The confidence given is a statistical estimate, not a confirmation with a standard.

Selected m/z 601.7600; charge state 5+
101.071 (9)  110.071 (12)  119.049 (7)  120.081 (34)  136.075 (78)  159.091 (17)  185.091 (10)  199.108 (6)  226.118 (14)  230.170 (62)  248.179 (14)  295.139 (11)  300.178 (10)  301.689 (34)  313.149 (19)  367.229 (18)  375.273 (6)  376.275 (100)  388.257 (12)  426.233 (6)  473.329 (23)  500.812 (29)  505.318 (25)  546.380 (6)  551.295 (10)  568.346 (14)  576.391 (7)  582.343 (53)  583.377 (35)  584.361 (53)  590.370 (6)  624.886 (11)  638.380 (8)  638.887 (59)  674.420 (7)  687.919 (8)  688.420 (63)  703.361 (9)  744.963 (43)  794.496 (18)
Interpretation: [TMT6plex]-TSK[TMT6plex]PQYLVLVPSQLYAGVPEK[TMT6plex]
Match confidence: firm
Not ruled out: none close
Modified residues: a TMT 6/10/11-plex tag on the N-terminus, a TMT 6/10/11-plex tag on K3 and a TMT 6/10/11-plex tag on K21
Theoretical neutral mass: 3003.7617 Da
Cleavages seen: 10 of 20
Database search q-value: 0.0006
Source protein: Pregnancy zone protein (LOC506828, F1MJK3)
Location: 25-45
Protein's organism: Bos taurus
Observed mass: 3003.764 Da
Termini: one end was not made by the enzyme
Order taken from the database: T1-K3, P4-Q5, P11-V18
Peak identities: immonium Q = 101.071; immonium Y = 136.075; PS internal = 185.091; PQ internal = 226.118; whole tag = 230.170; PSQ-H2O internal = 295.139; y3^2 = 301.689; PSQ internal = 313.149; y1 = 376.275; b3^2 = 388.257; PSQL internal = 426.233; b5^2 = 500.812; y2 = 505.318; b6^2 = 582.343; K[TMT6plex]PQ internal = 583.377; y3-H2O = 584.361; b7^2 = 638.887; b8^2 = 688.420; b9^2 = 744.963; b10^2 = 794.496

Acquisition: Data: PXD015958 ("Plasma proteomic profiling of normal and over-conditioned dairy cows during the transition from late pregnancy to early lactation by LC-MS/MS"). Sample source (organism): Bos taurus. Sample details: strain: Holstein; material: blood plasma. The peptides come from proteins digested with trypsin. MS instrument: Q Exactive Plus.